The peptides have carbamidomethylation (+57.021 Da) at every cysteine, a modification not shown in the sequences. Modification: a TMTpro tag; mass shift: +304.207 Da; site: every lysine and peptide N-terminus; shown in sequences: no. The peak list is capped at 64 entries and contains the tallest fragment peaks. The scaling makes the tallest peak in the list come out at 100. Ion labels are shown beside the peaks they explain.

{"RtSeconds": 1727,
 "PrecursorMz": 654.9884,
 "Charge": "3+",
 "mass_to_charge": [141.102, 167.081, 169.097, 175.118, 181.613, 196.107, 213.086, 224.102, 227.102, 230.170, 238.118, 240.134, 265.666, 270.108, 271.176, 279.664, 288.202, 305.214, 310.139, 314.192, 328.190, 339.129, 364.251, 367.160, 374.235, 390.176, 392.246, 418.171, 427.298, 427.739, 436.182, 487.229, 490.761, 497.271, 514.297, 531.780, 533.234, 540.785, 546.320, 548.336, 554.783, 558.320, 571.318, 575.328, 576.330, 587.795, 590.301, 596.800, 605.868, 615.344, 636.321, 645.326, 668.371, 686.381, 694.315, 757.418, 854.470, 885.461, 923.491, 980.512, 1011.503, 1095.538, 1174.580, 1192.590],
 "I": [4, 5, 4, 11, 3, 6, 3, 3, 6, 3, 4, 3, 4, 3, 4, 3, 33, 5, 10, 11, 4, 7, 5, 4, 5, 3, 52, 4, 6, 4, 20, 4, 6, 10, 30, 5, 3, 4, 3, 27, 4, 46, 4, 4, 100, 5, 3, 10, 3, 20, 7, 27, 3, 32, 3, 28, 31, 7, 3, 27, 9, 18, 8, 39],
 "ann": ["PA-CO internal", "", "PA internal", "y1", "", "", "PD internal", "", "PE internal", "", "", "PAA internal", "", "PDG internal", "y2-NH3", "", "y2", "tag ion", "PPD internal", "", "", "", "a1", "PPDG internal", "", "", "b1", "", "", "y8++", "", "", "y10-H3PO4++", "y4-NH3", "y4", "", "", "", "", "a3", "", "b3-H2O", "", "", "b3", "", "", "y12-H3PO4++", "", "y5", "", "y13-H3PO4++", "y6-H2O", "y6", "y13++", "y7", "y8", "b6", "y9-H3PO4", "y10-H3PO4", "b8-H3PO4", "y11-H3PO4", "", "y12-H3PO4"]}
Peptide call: SPSPPDGS(+79.97)PAATPEIR [99%]
Elemental formula: C75[13C]7H133N20[15N]2O31P | Error: +0.7 ppm | Backbone bonds with an ion: 10 of 15 | Protein: Myc box-dependent-interacting protein 1 (BIN1, O00499) | Location: 296-311 | Organism: Homo sapiens | Observed mass: 1961.943 Da | Stretches of unproven order: P2-S3, P4-D6, G7-S8, P13-E14

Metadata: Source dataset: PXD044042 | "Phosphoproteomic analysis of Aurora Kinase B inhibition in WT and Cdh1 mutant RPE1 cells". organism=Homo sapiens. Recorded for this sample: strain: RPE1; material: cells; tmt mix: wild type and Cdh1 mutant, barasertib and untreated. Proteolytic enzyme: trypsin. The mass spectrometer used was Orbitrap Eclipse, with HCD as the fragmentation method.